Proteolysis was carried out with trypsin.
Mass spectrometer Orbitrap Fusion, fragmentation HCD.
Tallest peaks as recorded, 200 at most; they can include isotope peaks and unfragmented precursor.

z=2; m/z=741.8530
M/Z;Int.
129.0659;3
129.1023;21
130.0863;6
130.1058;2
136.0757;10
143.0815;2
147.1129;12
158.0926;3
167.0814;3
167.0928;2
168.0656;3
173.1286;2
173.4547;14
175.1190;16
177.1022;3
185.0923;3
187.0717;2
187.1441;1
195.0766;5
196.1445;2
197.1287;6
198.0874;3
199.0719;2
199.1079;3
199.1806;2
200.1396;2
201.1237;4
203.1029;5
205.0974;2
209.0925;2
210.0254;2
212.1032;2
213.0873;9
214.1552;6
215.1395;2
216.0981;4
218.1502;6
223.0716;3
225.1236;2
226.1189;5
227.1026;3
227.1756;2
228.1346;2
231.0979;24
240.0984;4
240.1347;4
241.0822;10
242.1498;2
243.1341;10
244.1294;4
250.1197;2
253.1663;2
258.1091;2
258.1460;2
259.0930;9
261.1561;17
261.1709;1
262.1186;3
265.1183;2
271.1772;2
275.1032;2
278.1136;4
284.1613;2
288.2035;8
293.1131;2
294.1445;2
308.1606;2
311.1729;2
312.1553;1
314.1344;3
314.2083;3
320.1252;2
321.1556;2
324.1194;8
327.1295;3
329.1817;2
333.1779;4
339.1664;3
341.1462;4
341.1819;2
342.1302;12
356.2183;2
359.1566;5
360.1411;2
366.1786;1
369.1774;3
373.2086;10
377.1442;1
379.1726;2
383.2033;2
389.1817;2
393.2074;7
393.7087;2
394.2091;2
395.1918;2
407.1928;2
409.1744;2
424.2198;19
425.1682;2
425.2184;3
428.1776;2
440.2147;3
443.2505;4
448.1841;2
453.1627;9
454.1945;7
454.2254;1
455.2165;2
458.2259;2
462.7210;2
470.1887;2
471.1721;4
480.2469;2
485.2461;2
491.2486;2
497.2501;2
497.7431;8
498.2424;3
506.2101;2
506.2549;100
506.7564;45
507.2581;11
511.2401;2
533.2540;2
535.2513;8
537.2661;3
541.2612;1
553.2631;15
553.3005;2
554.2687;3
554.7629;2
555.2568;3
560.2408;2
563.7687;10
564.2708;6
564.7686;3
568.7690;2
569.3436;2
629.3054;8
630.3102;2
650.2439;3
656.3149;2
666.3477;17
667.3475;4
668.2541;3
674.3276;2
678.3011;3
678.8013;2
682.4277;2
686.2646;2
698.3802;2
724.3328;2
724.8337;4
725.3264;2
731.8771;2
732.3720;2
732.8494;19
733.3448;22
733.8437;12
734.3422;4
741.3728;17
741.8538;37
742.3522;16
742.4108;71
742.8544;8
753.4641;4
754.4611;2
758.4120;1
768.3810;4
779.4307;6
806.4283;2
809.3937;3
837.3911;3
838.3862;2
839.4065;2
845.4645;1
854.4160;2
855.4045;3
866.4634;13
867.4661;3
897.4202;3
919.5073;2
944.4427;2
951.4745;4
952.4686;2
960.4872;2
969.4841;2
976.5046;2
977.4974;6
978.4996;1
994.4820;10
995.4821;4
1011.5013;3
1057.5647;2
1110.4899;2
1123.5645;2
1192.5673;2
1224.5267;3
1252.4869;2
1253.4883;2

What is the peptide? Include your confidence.
EETEQSIIEYNK
Estimated probability: 99%

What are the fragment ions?
y1-H2O 129.1023
y1-NH3 130.0863
y1-H2O iso1 130.1058
imm. Y 136.0757
y1 147.1129
a2 231.0979
b2-H2O 241.0822
y2-NH3 244.1294
b2 259.0930
y2 261.1561
int QSI-H2O 311.1729
int SII 314.2083
int QSI 329.1817
int TEQ-H2O 341.1462
b3-H2O 342.1302
int IIE 356.2183
int TEQ 359.1566
b3 360.1411
y3-NH3 407.1928
y3 424.2198
int SIIE 443.2505
int EQSI 458.2259
b4-H2O 471.1721
y4-H2O 535.2513
y4 553.2631
y4 iso1 554.2687
y5 666.3477
y5 iso1 667.3475
b6-H2O 686.2646
precursor-H2O²⁺ 732.8494
precursor-NH3²⁺ 733.3448
precursor-NH3²⁺ iso1 733.8437
precursor-NH3²⁺ iso2 734.3422
precursor²⁺ 741.8538
precursor²⁺ iso1 742.3522
precursor²⁺ iso2 742.8544
y6 779.4307
y7 866.4634
y7 iso1 867.4661
y8-H2O 976.5046
y8-NH3 977.4974
y8-NH3 iso1 978.4996
y9 1123.5645

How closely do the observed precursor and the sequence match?
The theoretical value, m/z 741.8516, yields a relative error of +1.9 ppm.

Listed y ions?
y1, y2, y3, y4, y5, y6, y7 and y9.

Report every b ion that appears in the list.
b2 and b3.

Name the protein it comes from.
LytR/CpsA/Psr regulator C-terminal domain-containing protein (HMPREF0397_1146, D5RD61), residues 283 to 294.